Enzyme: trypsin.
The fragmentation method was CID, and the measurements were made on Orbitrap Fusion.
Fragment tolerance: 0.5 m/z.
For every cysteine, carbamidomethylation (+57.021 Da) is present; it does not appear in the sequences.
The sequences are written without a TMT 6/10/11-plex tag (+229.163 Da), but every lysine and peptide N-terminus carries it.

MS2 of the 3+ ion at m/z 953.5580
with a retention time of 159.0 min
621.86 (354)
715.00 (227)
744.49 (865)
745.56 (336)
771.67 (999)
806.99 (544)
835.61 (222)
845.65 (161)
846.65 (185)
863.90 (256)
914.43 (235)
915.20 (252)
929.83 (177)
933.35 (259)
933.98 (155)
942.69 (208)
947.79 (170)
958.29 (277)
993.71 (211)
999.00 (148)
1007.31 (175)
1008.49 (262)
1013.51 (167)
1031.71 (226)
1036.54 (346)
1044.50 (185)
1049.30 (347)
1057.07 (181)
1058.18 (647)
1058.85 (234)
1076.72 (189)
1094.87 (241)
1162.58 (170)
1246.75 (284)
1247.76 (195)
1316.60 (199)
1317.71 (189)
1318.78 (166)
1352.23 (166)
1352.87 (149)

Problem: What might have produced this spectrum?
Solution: EAVKNLEWIAGGTWTPSALK (0.90)

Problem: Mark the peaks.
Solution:
621.86 b7(2+)
715.00 b8(2+)
744.49 y5
745.56 y5 isotope
771.67 b9(2+)
806.99 b10(2+)
835.61 b11(2+)
845.65 y6
863.90 b12(2+)
914.43 b13(2+)
947.79 parent-18(3+)
1031.71 y7
1049.30 b15-18(2+)
1058.18 b15(2+)
1246.75 y10
1247.76 y10 isotope

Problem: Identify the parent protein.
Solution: Collagen alpha-2(VI) chain (COL6A2, P12110), residues 689 to 708.